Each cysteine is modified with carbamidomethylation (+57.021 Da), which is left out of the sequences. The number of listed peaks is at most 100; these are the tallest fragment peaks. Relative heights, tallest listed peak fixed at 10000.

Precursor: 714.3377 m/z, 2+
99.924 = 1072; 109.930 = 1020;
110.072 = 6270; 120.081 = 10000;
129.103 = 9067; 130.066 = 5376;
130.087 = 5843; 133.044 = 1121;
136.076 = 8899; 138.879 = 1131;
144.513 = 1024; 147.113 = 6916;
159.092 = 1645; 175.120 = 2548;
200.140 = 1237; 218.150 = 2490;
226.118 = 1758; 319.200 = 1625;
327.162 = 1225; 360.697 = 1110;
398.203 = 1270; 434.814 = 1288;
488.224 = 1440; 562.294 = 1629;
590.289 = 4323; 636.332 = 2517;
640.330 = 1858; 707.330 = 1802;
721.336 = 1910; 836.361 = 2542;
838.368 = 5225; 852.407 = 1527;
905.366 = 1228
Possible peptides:
1. (-17.03)-QLLDHMDSWTAK (prob. 99%)
Mods: cyclisation to pyroglutamate on the N-terminus
Protein match: Transmembrane protein 209 (Tmem209, Q8BRG8)
Position in protein: 327-338
Organism: Mus musculus
Order not shown by the fragments: Q1-D4, S8-W9
Fragment annotation:
y1 +K	147.113
y2 +A	218.150
y3 +T	319.200
y6 +DSW	707.330
y7 +M	838.368
y8(2+) +H	488.224
b5	590.289
b6 +M	721.336
b7 +D	836.361
y1-H2O	129.103
y1-NH3	130.087
y2-H2O	200.140
b8-H2O	905.366
Imm-H	110.072
Imm-W	159.092

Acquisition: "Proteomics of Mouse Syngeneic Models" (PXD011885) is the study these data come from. Source organism: Mus musculus. Sample details: strain: A20; tumor type: B cell lymphoma; extract: membrane-enriched fraction. The digest was prepared with trypsin. Tandem mass spectra were obtained on Q Exactive by means of HCD fragmentation.